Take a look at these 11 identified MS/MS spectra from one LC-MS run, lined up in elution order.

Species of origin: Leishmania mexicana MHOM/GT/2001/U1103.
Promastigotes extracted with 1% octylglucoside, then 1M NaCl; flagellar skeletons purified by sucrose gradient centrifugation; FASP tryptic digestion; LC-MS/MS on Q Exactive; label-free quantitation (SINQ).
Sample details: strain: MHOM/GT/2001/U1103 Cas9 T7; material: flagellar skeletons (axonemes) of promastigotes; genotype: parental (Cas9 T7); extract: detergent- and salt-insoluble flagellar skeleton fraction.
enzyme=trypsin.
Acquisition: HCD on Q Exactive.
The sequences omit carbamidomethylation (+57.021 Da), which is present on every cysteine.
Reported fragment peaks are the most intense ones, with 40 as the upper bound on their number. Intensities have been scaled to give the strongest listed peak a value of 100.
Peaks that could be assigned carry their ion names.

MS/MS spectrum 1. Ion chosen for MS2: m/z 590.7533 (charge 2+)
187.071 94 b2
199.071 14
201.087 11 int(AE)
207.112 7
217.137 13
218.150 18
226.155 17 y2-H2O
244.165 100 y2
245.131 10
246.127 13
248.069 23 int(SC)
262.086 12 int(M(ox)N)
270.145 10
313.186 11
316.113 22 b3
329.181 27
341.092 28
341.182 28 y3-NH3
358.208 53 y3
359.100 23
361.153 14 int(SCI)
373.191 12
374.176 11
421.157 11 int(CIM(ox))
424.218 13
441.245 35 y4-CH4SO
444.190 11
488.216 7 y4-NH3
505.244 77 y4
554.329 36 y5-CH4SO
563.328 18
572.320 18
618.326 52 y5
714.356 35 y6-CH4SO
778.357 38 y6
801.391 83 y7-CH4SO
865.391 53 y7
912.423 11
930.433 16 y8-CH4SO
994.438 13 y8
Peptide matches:
* DAESCIM(ox)NPK, 0.99
PTMs: oxidation on M7
Monoisotopic mass: 1179.4900 Da
Precursor neutral mass: 1179.492 Da

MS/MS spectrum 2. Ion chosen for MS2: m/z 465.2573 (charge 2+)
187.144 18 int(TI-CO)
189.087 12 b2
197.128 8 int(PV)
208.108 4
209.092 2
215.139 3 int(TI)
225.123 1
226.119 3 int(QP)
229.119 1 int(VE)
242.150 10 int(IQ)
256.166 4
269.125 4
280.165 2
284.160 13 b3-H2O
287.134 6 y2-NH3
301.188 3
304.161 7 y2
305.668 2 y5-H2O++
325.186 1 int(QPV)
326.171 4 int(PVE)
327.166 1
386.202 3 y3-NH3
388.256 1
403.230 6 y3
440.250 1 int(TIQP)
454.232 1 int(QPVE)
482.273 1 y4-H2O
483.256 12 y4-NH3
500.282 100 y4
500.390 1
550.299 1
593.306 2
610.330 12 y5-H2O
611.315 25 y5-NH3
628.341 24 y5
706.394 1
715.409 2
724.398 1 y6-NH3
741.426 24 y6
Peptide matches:
* STIQPVER, 0.99
PTMs: none
Monoisotopic mass: 928.4978 Da
Precursor neutral mass: 928.500 Da

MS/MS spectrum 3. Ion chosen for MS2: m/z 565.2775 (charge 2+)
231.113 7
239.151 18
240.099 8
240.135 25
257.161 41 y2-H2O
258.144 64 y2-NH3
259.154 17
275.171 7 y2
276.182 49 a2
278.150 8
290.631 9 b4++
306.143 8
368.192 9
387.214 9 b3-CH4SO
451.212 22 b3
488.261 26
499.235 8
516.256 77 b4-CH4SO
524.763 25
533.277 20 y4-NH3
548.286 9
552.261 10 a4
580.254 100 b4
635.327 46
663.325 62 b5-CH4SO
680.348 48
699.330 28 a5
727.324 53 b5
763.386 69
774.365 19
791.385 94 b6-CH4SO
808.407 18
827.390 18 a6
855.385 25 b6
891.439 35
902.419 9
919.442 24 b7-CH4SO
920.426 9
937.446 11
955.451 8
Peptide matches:
* RFM(ox)EFQQK, 0.99
PTMs: oxidation on M3
Monoisotopic mass: 1128.5386 Da
Precursor neutral mass: 1128.540 Da

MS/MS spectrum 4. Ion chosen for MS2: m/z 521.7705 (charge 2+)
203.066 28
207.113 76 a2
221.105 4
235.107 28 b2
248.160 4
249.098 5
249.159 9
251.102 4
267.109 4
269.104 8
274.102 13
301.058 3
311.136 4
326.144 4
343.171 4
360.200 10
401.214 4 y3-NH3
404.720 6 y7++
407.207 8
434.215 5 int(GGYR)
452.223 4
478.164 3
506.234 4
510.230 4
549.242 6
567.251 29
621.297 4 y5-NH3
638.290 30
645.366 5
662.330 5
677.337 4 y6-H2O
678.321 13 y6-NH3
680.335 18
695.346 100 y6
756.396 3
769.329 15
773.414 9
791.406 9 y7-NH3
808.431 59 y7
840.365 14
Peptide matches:
* AYLGGYRDK, 0.90
PTMs: none
Monoisotopic mass: 1041.5243 Da
Precursor neutral mass: 1041.526 Da
Apparently also in the isolation window: SDAMDYGQR/2 at m/z 521.72, with b2 203.066, b3 274.102, y3 360.200, y5 638.290, y6 769.329, y7 840.365

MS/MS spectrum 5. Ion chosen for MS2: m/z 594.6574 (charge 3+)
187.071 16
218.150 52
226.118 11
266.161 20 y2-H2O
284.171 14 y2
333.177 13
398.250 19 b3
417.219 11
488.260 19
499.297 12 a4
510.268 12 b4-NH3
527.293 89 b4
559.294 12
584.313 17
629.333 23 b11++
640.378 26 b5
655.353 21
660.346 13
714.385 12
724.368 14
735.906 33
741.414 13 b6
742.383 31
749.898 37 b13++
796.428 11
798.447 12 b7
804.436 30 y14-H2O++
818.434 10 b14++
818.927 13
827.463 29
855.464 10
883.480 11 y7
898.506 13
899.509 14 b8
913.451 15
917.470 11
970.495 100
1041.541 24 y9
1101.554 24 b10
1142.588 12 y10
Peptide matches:
* RQLEITGTSDRLQHK, 0.99
PTMs: none
Monoisotopic mass: 1780.9544 Da
Precursor neutral mass: 1780.950 Da
Apparently also in the isolation window: GRELQASIDAK/2 at m/z 594.32, with y2 218.150, y3 333.177, b5 584.313, b6 655.353, b7 742.383, b8 855.464, b9 970.495

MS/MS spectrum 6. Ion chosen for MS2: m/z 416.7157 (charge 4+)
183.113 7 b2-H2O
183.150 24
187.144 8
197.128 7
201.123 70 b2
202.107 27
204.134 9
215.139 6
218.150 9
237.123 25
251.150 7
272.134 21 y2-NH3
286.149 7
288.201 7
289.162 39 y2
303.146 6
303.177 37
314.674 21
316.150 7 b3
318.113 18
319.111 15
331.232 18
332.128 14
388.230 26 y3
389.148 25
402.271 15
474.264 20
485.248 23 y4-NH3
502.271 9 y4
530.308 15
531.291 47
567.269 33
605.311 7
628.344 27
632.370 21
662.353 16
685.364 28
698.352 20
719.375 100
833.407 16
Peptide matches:
* SLDIERPSYTNVNR, 0.90
PTMs: none
Monoisotopic mass: 1662.8325 Da
Precursor neutral mass: 1662.834 Da
Apparently also in the isolation window: IGMEALAK/2 at m/z 416.73, with y2 218.150, y3 331.232, y4 402.271, y6 662.353, y7 719.375

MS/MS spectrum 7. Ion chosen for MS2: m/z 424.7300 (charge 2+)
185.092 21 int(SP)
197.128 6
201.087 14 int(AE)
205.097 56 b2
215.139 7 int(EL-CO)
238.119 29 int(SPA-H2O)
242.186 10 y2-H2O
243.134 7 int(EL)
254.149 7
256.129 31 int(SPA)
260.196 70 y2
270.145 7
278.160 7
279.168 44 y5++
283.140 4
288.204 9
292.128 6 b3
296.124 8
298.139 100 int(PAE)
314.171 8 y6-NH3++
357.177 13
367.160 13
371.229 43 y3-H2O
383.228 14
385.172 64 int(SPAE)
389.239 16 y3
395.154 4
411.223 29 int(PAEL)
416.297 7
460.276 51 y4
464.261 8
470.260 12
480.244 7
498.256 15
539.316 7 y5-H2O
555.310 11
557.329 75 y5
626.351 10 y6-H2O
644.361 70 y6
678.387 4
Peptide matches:
* GFSPAELK, 0.99
PTMs: none
Monoisotopic mass: 847.4440 Da
Precursor neutral mass: 847.445 Da

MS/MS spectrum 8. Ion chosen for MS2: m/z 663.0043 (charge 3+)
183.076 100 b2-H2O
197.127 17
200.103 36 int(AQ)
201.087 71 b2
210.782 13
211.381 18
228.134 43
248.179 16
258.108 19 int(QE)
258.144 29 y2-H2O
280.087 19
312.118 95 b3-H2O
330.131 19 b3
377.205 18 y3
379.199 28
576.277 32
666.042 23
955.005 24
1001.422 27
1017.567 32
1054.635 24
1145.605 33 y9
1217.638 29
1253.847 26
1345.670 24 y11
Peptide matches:
* EAELAQEAELLRQETEK, 0.90
PTMs: none
Monoisotopic mass: 1985.9906 Da
Precursor neutral mass: 1985.991 Da

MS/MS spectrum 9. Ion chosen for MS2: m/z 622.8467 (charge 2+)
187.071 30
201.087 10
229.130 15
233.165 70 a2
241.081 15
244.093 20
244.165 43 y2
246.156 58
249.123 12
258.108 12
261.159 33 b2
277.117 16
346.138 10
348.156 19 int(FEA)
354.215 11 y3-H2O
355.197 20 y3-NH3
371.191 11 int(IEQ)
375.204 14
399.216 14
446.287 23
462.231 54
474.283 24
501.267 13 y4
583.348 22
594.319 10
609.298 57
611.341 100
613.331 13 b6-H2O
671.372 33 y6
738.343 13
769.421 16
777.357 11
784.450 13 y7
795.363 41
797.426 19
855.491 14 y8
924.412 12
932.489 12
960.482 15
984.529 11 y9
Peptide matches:
* LFEALGIEQPK, 0.99
PTMs: none
Monoisotopic mass: 1243.6812 Da
Precursor neutral mass: 1243.679 Da

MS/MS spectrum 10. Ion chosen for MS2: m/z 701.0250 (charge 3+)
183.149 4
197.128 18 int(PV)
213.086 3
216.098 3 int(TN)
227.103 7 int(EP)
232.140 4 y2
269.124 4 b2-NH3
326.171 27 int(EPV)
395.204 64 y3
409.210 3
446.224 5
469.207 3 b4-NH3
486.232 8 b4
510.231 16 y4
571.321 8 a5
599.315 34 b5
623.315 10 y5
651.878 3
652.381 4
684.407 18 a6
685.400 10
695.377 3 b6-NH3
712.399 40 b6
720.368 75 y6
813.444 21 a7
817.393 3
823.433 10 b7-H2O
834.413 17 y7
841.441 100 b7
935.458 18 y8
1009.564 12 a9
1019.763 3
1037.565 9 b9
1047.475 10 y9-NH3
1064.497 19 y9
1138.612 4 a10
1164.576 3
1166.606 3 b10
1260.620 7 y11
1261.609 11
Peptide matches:
* EREALLEPVETNPLDYGR, 0.99
PTMs: none
Monoisotopic mass: 2100.0487 Da
Precursor neutral mass: 2100.053 Da

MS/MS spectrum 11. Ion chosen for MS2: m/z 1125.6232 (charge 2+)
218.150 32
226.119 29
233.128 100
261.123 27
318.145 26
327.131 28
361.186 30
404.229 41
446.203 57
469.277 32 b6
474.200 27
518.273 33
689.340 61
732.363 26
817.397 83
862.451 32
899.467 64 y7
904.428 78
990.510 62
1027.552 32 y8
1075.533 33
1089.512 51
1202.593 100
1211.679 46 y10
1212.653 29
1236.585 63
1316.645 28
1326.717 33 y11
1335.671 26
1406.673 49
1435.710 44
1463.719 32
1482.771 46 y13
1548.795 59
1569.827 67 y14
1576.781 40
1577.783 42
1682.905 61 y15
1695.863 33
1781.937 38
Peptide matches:
* GVAGALVLSGVDAIKPYYISTR, 0.90
PTMs: none
Monoisotopic mass: 2249.2420 Da
Precursor neutral mass: 2249.232 Da